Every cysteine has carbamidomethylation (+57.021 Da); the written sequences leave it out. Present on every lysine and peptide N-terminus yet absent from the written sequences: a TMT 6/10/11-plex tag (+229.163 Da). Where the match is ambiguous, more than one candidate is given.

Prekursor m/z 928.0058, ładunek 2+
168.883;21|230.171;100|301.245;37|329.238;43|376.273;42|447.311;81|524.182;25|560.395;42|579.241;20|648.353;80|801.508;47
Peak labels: 230.171 tag ion; 301.245 a1; 329.238 b1; 376.273 y1; 447.311 y2; 560.395 y3; 648.353 b4
ID: VFGDVQDGM(ox)TIAK (very likely, 90%)
Calculated monoisotopic mass: 1853.9963 Da
Precursor mass error: +0.4 ppm
Intensity explained: 79%
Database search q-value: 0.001
Neutral mass: 1853.997 Da
Stretches of unproven order: F2-D4, V5-T10

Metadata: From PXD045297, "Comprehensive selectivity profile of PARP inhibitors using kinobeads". The sample under study is from Homo sapiens. Lysate mix (HEK293, K-562, placenta, HepG2) incubated with kinobeads and inhibitor dose series (30 uM start, 5-fold dilution); TMT labelled, no offline fractionation, Orbitrap LC-MS/MS. Experimental condition: material: lysate mix of HEK293, K-562, HepG2 cells and placenta; method: kinobeads pull-down, TMT labelled. Proteins were digested with trypsin.